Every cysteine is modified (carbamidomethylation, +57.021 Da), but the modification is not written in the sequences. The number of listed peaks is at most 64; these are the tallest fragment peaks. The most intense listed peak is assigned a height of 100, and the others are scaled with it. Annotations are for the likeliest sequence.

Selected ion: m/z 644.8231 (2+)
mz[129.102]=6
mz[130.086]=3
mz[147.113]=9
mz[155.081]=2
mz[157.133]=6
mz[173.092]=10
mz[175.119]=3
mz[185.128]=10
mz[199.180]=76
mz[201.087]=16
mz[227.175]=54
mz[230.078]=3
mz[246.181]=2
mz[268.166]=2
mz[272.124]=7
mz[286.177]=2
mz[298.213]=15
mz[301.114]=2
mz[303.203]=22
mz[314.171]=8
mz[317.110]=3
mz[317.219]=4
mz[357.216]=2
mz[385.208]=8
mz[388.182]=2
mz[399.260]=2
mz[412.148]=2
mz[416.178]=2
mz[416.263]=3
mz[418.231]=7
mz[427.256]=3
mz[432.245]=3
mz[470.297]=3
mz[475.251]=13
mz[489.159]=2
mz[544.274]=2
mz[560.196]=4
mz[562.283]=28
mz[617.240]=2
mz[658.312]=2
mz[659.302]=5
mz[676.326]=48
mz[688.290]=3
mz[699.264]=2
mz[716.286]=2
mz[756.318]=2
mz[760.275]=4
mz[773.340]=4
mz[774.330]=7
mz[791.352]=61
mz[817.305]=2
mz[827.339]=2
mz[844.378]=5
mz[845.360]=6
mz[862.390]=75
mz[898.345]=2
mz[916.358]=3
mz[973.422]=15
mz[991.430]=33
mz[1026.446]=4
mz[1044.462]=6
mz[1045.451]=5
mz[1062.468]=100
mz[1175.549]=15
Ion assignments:
147.113: y1 +K
246.181: y2 +V
303.203: y3 +G
418.231: y4 +D
475.251: y5 +G
562.283: y6 +S
676.326: y7 +N
791.352: y8 +N(deam)
862.390: y9 +A
991.430: y10 +E
1062.468: y11 +A
1175.549: y12 +L
227.175: b2 +IL
298.213: b3 +A
427.256: b4 +E
129.102: y1-H2O
130.086: y1-NH3
286.177: y3-NH3
544.274: y6-H2O
658.312: y7-H2O
659.302: y7-NH3
773.340: y8-H2O
774.330: y8-NH3
844.378: y9-H2O
845.360: y9-NH3
973.422: y10-H2O
1044.462: y11-H2O
1045.451: y11-NH3
1026.446: b11-NH3
199.180: a2
399.260: a4
157.133: int LA-CO
173.092: int AE-CO
185.128: int LA
201.087: int AE
230.078: int N(deam)N
272.124: int AEA
301.114: int AN(deam)N
314.171: int LAE
317.110: int N(deam)NS
385.208: int LAEA
Proposed sequence: ILAEAN(deam)NSGDGVK (prob. 98%)
Mods: deamidation on N6
Monoisotopic mass: 1287.6307 Da
Precursor error: +0.8 ppm
Explained intensity: 92%
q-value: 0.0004
Order taken from the database: none

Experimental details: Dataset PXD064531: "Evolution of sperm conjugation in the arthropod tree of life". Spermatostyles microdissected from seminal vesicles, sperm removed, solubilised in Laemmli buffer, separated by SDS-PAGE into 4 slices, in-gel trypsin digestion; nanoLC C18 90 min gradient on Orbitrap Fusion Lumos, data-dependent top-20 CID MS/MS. Sample details: organism: Cuerna striata; material: spermatostyles (pooled from several males); extract: SDS-PAGE gel slice, in-gel tryptic digest; fraction: gel slice 2. Peptides were generated by digestion with trypsin. Data acquired on Orbitrap Fusion Lumos.